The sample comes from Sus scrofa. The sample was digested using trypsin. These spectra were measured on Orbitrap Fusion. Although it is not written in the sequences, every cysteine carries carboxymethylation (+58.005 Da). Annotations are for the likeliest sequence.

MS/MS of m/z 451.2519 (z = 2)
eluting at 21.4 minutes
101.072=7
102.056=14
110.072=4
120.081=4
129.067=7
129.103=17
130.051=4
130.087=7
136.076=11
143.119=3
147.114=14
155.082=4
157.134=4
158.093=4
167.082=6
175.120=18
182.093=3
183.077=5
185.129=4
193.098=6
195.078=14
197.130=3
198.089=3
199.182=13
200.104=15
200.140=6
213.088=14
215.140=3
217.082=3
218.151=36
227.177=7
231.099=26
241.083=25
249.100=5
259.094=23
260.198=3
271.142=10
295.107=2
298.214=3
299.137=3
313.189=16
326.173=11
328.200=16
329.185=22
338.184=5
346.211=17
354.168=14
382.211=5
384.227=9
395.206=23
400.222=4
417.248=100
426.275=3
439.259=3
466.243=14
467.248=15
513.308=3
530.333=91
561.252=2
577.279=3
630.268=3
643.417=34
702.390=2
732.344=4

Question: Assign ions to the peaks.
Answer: y4 (417.248), y5 (530.333), y2 (218.151), y6 (643.417), a2 (231.099), b2-H2O (241.083), b2 (259.094), y3-NH3 (329.185), y3 (346.211), y1-H2O (129.103), int LAQ (313.189), y3-H2O (328.200), int AQ (200.104), b4-H2O (467.248), a1 (102.056), b3-H2O (354.168), y1 (147.114), int IL-CO (199.182), int AQA (271.142), int LAQA (384.227), immonium Q (101.072), int IL (227.177), y1-NH3 (130.087), y2-H2O (200.140), y4-NH3 (400.222), int LA (185.129), int LA-CO (157.134), int ILA (298.214), y5-NH3 (513.308), int ILAQ (426.275)

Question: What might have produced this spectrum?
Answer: EEILAQAK
How sure: secure

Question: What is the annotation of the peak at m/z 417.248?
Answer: Assignment for m/z 417.248: y4, i.e. the last 4 residues (AQAK), charge 1+.